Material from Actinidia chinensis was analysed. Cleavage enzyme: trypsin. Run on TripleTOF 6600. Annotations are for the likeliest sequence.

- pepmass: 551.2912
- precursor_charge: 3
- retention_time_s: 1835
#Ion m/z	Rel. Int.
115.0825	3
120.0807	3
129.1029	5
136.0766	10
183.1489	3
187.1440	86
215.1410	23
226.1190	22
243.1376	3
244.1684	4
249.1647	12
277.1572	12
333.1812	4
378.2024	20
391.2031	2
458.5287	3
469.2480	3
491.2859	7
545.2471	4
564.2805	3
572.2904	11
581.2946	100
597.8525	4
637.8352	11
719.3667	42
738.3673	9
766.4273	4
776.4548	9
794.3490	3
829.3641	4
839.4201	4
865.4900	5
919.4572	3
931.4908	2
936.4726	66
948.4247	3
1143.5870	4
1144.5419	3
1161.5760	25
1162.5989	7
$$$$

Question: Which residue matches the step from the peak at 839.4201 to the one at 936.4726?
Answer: The two peaks differ by 97.0525; this matches proline (P), residue mass 97.0528.

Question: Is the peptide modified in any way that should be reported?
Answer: No modifications to list.

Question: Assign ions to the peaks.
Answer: y1-H2O = 129.1029 | Y immonium = 136.0766 | a2 = 187.1440 | b2 = 215.1410 | int. PQ = 226.1190 | y2 = 244.1684 | int. IY = 277.1572 | b3 = 378.2024 | b4 = 491.2859 | y10-H2O^2+ = 572.2904 | y10^2+ = 581.2946 | y11^2+ = 637.8352 | y12^2+ = 719.3667 | y6 = 738.3673 | y7 = 839.4201 | y8 = 936.4726 | y10-NH3 = 1144.5419 | y10 = 1161.5760

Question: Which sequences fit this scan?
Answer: TIYIPQPTWGNHPK
Probability correct: 0.99

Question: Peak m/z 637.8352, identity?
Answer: The peak at m/z 637.8352 is y11^2+: the last 11 residues (IPQPTWGNHPK), charge 2+.

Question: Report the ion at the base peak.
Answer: Peak m/z 581.2946 -> y10^2+: the last 10 residues (PQPTWGNHPK), charge 2+.